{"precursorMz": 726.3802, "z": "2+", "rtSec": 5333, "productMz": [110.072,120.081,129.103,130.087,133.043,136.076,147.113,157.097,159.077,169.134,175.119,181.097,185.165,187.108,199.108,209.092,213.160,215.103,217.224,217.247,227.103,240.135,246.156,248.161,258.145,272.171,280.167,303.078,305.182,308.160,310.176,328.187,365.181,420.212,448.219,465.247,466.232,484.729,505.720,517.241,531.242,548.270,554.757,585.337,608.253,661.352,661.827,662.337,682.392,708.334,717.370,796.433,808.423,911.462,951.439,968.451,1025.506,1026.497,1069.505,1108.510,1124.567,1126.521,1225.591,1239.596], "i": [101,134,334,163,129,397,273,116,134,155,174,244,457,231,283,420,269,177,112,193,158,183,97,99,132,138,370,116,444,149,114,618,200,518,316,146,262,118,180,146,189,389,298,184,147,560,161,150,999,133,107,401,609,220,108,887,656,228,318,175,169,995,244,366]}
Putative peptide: VLDVNDNPPELAR
Match confidence: 99%
Also possible: none
Modifications: none
Monoisotopic mass: 1450.7416 Da
Precursor error: +2.9 ppm
Intensity explained: 27%
Backbone bonds with an ion: 9 of 12
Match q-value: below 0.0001
Source protein: Cadherin-18 (CDH18, Q13634)
Position in protein: 478-490
Species: Homo sapiens
Neutral mass: 1450.746 Da
Peak assignments: 175.119 = y1 | 185.165 = a2 | 213.160 = b2 | 246.156 = y2 | 310.176 = b3-H2O | 328.187 = b3 | 585.337 = y5 | 682.392 = y6 | 717.370 = precursor-H2O++ | 796.433 = y7 | 911.462 = y8 | 1025.506 = y9 | 1124.567 = y10 | 1239.596 = y11
Further peaks fit a co-eluting peptide: EPVGTC[+57.0215]FLQDGTK [z=2] - 147.113 = y1 | 227.103 = b2 | 248.161 = y2 | 305.182 = y3 | 420.212 = y4 | 548.270 = y5 | 661.352 = y6 | 808.423 = y7 | 968.451 = y8 | 1069.505 = y9 | 1126.521 = y10 | 1225.591 = y11

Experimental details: Material from Homo sapiens was analysed. The sample: material: brain tissue; clinical group: idiopathic Parkinson's disease. For digestion, trypsin was used. Setup: Q Exactive HF, HCD.